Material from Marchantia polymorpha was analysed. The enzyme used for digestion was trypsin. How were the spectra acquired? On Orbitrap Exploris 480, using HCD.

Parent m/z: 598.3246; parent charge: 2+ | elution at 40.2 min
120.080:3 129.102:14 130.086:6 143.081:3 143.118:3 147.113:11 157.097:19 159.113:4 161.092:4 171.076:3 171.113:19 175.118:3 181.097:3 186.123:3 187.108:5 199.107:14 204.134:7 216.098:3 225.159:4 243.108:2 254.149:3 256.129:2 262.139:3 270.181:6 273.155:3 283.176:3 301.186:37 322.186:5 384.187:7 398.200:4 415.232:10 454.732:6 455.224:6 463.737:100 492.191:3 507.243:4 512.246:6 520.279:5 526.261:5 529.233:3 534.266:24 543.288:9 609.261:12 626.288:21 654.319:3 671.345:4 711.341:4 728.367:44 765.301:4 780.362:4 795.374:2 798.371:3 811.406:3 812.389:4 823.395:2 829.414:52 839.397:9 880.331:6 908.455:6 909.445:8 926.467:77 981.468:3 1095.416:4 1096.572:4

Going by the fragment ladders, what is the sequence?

The precursor's neutral mass is 1194.635 Da, given m/z 598.3246 and charge 2+.

y ions, from the C-terminus, starting at water plus a proton (19.018):
y1 147.113: +128.095 = K
y2 204.134: +57.021 = G
y3 301.186: +97.052 = P
y4 415.232: +114.046 = N
y5 543.288: +128.056 = Q
y6 671.345: +128.057 = Q
y7 728.367: +57.022 = G
y8 829.414: +101.047 = T
y9 926.467: +97.053 = P
y11 1096.572: +170.105 = maybe A + V, or G + L/I; order not shown
Remainder from the last y ion to MH+: 99.07 = V

b series (read from the N-terminus; start 1.007, a proton):
b ion 157.097: +156.090 = maybe R, or G + V; order not shown
b ion 270.181: +113.084 = L/I

Between the cleavages of b 157.097 and y 1096.572, by the precursor mass: 57.02 = G

The spectrum is assigned to VGLPTGQQNPGK, calculated mass 1194.636 Da. Telling L from I takes more than these masses.

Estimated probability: 99%
Marked peaks:
a2: 129.102
y1-NH3: 130.086
internal-GL-CO: 143.118
y1: 147.113
b2: 157.097
internal-GL: 171.113
internal-PT-H2O: 181.097
y2-H2O: 186.123
y2-NH3: 187.108
internal-PT: 199.107
y2: 204.134
internal-QN: 243.108
internal-PTG: 256.129
b3: 270.181
y3-H2O: 283.176
y3: 301.186
internal-PTGQ: 384.187
y4-NH3: 398.200
y4: 415.232
y9-H2O(2+): 454.732
y9-NH3(2+): 455.224
y9(2+): 463.737
internal-PTGQQ: 512.246
y10(2+): 520.279
y5-NH3: 526.261
y5: 543.288
internal-PTGQQN: 626.288
y6-NH3: 654.319
y6: 671.345
y7-NH3: 711.341
y7: 728.367
y8-H2O: 811.406
y8-NH3: 812.389
y8: 829.414
y9-H2O: 908.455
y9-NH3: 909.445
y9: 926.467
y11: 1096.572